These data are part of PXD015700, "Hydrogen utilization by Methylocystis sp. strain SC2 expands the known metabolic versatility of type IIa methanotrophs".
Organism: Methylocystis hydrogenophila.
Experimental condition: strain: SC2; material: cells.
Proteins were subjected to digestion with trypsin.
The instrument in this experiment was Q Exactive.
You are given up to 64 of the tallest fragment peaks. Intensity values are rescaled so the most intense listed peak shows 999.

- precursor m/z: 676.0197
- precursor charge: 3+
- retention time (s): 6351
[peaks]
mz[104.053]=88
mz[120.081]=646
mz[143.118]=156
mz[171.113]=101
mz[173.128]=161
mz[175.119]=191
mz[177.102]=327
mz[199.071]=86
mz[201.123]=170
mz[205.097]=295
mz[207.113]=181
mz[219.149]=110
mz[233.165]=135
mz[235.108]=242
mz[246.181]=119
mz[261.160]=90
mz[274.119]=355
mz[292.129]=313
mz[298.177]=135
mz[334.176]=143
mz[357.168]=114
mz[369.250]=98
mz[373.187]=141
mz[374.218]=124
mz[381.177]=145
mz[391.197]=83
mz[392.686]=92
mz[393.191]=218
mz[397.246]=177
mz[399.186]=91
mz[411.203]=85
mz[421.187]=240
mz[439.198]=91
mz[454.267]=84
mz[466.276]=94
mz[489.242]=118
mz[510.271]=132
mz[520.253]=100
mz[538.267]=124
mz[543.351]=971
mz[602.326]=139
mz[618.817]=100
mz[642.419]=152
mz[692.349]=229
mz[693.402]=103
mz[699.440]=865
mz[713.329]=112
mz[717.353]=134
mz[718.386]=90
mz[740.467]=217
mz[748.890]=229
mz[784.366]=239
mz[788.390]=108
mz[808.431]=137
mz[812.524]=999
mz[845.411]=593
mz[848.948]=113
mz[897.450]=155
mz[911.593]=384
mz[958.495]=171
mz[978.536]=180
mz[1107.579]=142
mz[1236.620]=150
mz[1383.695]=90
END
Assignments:
  175.12 y1 +R
  466.28 y3 +YK
  693.40 y5 +QV
  808.43 y6 +D
  978.54 y8 +GL
  1107.58 y9 +E
  1236.62 y10 +E
  618.82 y10 2+
  1383.70 y11 +F
  692.35 y11 2+
  748.89 y12 2+ +L
  848.95 y14 2+ +SI
  199.07 b2-H2O
  399.19 b4-H2O
  120.08 immonium F
Call: ESLSILFEEGLDQVYKR 99%
Elemental formula: C91H144N22O30; Precursor error: -2.3 ppm; Backbone bonds with an ion: 10 of 16; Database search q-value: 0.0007; Order taken from the database: E1-L3, S4-I5, G10-L11, Q13-V14, Y15-K16
Another precursor seems to contribute: AVPVGEGAMAALLGADLDQAR (3+, m/z 675.68): b2 171.11, y3 374.22, y4 489.24, y5 602.33, y6 717.35, y7 788.39, y8 845.41, y9 958.50